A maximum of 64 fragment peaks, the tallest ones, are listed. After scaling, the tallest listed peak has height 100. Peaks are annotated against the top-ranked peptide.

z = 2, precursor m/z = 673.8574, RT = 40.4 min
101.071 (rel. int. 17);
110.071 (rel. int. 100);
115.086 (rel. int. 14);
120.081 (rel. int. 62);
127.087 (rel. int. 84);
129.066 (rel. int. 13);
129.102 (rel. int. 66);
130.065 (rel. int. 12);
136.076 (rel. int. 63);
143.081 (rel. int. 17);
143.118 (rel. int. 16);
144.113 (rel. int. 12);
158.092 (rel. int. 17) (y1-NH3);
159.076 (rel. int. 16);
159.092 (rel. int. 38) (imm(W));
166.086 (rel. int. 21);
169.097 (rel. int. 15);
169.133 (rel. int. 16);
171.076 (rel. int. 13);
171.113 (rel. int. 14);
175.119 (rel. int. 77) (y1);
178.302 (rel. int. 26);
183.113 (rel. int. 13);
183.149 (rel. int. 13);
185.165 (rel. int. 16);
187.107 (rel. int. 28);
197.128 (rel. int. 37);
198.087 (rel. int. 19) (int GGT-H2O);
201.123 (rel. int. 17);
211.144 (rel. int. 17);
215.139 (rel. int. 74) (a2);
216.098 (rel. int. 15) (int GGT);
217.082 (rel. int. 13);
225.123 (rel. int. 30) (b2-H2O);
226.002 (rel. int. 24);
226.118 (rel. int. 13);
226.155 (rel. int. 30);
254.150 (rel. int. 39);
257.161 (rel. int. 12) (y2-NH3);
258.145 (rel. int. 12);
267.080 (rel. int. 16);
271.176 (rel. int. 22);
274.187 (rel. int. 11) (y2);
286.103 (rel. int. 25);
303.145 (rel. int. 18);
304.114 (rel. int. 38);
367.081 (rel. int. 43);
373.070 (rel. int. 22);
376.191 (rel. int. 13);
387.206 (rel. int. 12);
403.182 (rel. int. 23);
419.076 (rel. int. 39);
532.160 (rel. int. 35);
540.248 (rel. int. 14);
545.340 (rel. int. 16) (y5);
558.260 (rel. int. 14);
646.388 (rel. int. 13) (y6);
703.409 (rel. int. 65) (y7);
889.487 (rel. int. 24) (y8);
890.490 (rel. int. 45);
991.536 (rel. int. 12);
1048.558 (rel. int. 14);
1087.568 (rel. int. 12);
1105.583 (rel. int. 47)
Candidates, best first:
#1 ELGGTWGTGTIVR: 0.99
PTMs: none | Mass error: +0.9 ppm | Intensity explained: 24% | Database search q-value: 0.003 | Measured neutral mass: 1345.700 Da | Order not fixed by the main ion series: E1-T5, G9-I11

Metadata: Biological source: Scylla paramamosain. Protein cleavage by trypsin. The spectra come from Orbitrap Fusion Lumos, and fragmentation was by HCD.